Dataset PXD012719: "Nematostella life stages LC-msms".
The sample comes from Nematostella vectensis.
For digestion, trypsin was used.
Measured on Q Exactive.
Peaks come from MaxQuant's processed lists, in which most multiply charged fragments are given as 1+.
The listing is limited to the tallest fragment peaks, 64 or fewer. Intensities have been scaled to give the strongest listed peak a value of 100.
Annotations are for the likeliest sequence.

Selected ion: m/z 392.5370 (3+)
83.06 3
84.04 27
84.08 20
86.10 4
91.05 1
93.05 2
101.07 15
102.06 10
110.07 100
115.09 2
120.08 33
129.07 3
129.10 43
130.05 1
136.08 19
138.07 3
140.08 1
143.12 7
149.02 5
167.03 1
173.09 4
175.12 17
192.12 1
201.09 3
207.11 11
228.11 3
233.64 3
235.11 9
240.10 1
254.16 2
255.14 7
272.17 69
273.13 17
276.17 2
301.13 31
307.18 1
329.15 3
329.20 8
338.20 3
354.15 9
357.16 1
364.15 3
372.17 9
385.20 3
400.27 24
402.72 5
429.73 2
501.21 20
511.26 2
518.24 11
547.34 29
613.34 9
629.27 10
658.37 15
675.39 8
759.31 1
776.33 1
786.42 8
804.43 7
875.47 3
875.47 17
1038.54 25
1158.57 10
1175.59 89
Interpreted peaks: 84.04 = imm. E-H2O | 84.08 = imm. K-NH3 | 101.07 = imm. Q | 102.06 = imm. E | 110.07 = imm. H | 120.08 = imm. F | 136.08 = imm. Y | 173.09 = internal-AE-CO | 175.12 = y1 | 192.12 = y3-NH3++ | 201.09 = internal-AE | 207.11 = internal-YA-CO | 235.11 = internal-YA | 254.16 = y2-H2O | 255.14 = y2-NH3 | 272.17 = y2 | 273.13 = a2 | 276.17 = internal-FK | 301.13 = b2 | 329.15 = internal-AEQ | 338.20 = y5++ | 354.15 = b3-H2O | 364.15 = internal-YAE | 372.17 = b3 | 400.27 = y3 | 402.72 = y6++ | 429.73 = y7-NH3++ | 501.21 = b4 | 511.26 = y8-NH3++ | 547.34 = y4 | 629.27 = b5 | 658.37 = y5-NH3 | 675.39 = y5 | 759.31 = b6-NH3 | 776.33 = b6 | 786.42 = y6-H2O | 804.43 = y6 | 875.47 = y7 | 1038.54 = y8 | 1175.59 = prec
Matches: {"HYAEQFKPR": 0.99}
Calculated mass: 1174.5883 Da; Precursor error: +0.7 ppm; Matched intensity: 84%; Cleavages seen: 8 of 8; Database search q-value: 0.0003; Taxon: Nematostella vectensis; Order not shown by the fragments: none